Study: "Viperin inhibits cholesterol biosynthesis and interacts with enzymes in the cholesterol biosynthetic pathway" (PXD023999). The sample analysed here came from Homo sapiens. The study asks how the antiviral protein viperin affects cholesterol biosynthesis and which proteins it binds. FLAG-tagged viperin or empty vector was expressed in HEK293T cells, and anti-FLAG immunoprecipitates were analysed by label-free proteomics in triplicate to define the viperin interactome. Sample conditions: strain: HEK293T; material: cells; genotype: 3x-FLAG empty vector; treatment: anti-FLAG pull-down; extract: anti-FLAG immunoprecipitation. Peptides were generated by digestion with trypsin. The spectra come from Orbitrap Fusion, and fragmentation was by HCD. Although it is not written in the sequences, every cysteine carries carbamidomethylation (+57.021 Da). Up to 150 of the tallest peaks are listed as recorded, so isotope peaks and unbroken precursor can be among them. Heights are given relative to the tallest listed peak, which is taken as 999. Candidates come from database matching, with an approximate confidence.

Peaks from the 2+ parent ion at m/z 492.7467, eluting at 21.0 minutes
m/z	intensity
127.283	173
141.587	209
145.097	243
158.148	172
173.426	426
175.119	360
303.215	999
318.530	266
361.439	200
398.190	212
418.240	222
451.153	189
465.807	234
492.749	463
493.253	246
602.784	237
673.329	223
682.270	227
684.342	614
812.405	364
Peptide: TAQEHDKR - 0.99
PTMs: none; Chemical formula: C39H65N15O15; Monoisotopic mass: 983.4785 Da; Intensity explained: 63%; Protein's organism: Homo sapiens; Precursor neutral mass: 983.479 Da
Ion assignments: 175.119 (y1), 303.215 (y2), 418.240 (y3), 684.342 (y5), 812.405 (y6), 682.270 (b6), 398.190 (y6-NH3++), 145.097 (a2), 492.749 (precursor++), 493.253 (precursor++ isotope)